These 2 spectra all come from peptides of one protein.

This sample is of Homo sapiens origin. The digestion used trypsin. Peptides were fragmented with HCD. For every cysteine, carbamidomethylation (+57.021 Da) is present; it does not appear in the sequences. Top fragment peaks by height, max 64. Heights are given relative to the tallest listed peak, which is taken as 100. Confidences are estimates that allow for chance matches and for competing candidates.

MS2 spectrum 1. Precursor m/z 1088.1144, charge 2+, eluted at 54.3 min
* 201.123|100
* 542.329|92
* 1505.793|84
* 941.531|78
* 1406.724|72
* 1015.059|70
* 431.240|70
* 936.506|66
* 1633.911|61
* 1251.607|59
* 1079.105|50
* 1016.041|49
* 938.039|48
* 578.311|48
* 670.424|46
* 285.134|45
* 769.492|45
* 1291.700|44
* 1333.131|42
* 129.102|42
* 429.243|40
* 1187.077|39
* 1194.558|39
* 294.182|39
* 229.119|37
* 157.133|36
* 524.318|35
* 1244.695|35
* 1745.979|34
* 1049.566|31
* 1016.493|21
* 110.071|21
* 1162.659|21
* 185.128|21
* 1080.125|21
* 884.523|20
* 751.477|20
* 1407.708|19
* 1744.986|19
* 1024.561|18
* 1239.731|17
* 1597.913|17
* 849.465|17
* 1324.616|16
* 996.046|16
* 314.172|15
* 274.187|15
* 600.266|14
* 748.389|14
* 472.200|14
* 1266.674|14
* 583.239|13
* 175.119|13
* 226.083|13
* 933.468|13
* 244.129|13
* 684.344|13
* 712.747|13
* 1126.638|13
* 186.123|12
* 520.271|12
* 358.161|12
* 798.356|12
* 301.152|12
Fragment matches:
Imm-H	110.071
y1-H2O+	129.102
int. AI-CO	157.133
int. AI	185.128
b2+	186.123
int. IS	201.123
int. KD	244.129
int. FH	285.134
y2+	294.182
b3+	301.152
int. DEL	358.161
b4+	429.243
y3+	431.240
b5-H2O+	524.318
b5+	542.329
y4+	578.311
b6+	670.424
b7-H2O+	751.477
b7+	769.492
y7+	849.465
b8+	884.523
y8+	936.506
y16++	938.039
b17++	941.531
b18++	1015.059
y9+	1049.566
prec-H2O++	1079.105
b10+	1126.638
y10+	1162.659
b11+	1239.731
y11+	1291.700
y12+	1406.724
y13+	1505.793
b15+	1597.913
y14+	1633.911
b16+	1744.986
b16+ M+1	1745.979
Possible sequences:
  GKDKLKVDELISSAIFHFK: 99%

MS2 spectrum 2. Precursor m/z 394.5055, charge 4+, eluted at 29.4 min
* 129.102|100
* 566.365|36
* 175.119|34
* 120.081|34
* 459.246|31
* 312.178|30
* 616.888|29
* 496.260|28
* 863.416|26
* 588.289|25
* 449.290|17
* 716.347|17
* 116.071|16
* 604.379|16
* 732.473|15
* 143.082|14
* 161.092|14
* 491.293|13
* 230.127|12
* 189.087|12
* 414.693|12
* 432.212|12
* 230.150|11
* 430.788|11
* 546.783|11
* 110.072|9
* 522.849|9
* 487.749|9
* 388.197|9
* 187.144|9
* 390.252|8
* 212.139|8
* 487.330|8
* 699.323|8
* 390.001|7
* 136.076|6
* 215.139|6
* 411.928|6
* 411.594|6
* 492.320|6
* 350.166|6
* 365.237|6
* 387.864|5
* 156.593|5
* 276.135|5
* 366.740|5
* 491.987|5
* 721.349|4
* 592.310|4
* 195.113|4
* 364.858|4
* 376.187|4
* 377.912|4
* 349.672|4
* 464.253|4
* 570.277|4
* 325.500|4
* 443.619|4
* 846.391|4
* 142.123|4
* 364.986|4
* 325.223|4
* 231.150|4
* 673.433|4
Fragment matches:
y1+	175.119
b2-H2O+	212.139
b2+	230.150
y8+++	325.223
y6++	366.740
y10+++	377.912
prec-H2O++++	390.001
prec-NH3++++	390.252
y11+++	411.594
y11+++ M+1	411.928
y7++	430.788
y12+++	449.290
y8++	487.330
y4+	491.293
y13+++	491.987
y13+++ M+1	492.320
y9++	522.849
y10++	566.365
y5+	604.379
y11++	616.888
y12++	673.433
y6+	732.473
Possible sequences:
  TKLTSALKKLSTKR: 99%

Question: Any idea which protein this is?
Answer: Interferon-induced protein with tetratricopeptide repeats 5 (IFIT5, Q13325).

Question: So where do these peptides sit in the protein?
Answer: GKDKLKVDELISSAIFHFK (310-328), TKLTSALKKLSTKR (414-427).

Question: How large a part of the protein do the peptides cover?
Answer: The protein has 482 residues and they cover 33 of them (7%).